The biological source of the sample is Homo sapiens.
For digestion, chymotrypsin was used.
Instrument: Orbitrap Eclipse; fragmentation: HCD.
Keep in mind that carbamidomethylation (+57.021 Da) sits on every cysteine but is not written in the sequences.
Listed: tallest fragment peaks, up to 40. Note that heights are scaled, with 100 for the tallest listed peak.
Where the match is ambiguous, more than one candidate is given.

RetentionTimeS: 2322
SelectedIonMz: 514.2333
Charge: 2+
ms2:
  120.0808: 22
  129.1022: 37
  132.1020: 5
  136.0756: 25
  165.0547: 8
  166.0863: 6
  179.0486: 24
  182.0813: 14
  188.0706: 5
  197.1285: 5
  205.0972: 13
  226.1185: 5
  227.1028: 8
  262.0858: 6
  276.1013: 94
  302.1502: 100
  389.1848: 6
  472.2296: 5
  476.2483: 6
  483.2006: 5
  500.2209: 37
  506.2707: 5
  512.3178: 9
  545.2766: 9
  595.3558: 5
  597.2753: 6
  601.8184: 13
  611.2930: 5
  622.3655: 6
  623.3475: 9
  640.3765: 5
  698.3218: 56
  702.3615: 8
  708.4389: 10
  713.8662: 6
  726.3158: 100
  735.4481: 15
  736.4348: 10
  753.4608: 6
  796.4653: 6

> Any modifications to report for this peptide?
Nope.

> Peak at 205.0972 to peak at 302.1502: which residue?
Gap 97.0530: proline (P), residue mass 97.0528.

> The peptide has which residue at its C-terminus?
Tryptophan, symbol W.

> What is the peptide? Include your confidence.
DRNNPEPW
Assignment confidence: fairly high, 95%

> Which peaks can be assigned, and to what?
m/z 205.0972: y1+
m/z 302.1502: y2+
m/z 500.2209: b4+
m/z 597.2753: b5+
m/z 726.3158: b6+
m/z 472.2296: a4+
m/z 698.3218: a6+

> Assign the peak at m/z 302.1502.
The identity of the m/z 302.1502 peak is y2+: the last 2 residues (PW), charge 1+.

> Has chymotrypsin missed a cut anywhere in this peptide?
The peptide contains none.

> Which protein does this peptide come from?
Cytochrome c oxidase subunit NDUFA4 (NDUFA4, O00483), residues 46 to 53.

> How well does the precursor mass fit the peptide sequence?
Theoretical m/z = 514.2332, thus error = +0.1 ppm.